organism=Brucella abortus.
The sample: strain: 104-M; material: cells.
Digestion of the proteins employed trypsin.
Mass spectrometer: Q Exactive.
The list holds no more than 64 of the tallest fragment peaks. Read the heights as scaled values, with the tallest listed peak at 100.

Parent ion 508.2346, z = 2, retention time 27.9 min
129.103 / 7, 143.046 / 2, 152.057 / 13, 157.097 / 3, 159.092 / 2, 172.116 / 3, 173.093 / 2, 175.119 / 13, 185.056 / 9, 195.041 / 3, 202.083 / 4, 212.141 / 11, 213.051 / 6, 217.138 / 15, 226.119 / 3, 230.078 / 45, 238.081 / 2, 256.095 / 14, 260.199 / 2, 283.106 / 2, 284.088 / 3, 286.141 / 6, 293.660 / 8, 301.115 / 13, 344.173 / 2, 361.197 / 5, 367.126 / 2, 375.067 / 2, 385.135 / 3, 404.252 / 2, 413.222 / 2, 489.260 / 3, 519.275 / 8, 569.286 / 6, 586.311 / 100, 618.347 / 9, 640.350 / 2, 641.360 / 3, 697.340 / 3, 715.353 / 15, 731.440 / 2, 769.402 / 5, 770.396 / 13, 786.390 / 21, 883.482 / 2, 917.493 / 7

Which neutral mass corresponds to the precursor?
Evaluating 2 × (m/z − 1.00728) gives 1014.455 Da.

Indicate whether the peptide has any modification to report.
Negative.

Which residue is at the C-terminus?
R, arginine.

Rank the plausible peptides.
  DNAEPQWR, probability 99%

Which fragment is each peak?
y1 = 175.119 | y2 = 361.197 | y3 = 489.260 | y4 = 586.311 | y4^2 = 293.660 | y5 = 715.353 | y6 = 786.390 | b2 = 230.078 | b3 = 301.115 | y2-NH3 = 344.173 | y4-NH3 = 569.286 | y5-H2O = 697.340 | b2-NH3 = 213.051 | b3-H2O = 283.106 | b3-NH3 = 284.088 | a2 = 202.083 | int(PQ) = 226.119 | imm. W = 159.092

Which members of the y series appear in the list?
y1, y2, y3, y4, y5 and y6.

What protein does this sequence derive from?
ABC transporter, periplasmic substrate-binding protein, hypothetical (BruAb1_0010, Q57G01), residues 24 to 31.

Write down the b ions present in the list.
b2 and b3.